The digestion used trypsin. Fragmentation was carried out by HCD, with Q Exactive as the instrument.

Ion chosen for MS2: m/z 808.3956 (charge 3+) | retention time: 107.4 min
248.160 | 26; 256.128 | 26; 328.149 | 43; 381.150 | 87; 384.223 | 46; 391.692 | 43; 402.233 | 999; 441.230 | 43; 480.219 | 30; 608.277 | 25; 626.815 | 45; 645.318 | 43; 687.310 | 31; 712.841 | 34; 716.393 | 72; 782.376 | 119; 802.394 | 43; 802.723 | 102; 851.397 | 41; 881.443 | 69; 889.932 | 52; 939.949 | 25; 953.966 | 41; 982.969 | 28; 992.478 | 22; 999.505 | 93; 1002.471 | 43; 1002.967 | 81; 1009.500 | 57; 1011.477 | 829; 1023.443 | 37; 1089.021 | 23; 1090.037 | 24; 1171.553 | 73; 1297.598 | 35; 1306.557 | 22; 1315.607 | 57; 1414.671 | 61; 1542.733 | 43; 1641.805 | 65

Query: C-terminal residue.
Lysine, written K.

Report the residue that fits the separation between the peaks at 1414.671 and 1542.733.
Delta = 128.062; match: glutamine (Q) (residue mass 128.059).

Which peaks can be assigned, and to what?
248.160 → y2
256.128 → PGT internal
328.149 → b3-H2O
381.150 → HQD internal
384.223 → y4-H2O
391.692 → y7^2
402.233 → y4
441.230 → y8^2
480.219 → VHQD internal
626.815 → y12^2
645.318 → y6
712.841 → y14^2
716.393 → b6
782.376 → y7
802.394 → precursor-H2O^3
802.723 → precursor-NH3^3
881.443 → y8
889.932 → b17^2
953.966 → b18^2
982.969 → y19^2
992.478 → y9-NH3
999.505 → b9
1002.471 → b19-H2O^2
1002.967 → b19-NH3^2
1009.500 → y9
1011.477 → b19^2
1090.037 → y21^2
1171.553 → b11
1297.598 → b13-H2O
1315.607 → b13
1414.671 → b14
1542.733 → b15
1641.805 → b16

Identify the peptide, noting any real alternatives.
[Acetyl]-TTTLTRPADGDGSVQVHQDPGTK
Match confidence: 0.99

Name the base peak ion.
m/z 402.233: y4, the last 4 residues (PGTK), charge 1+.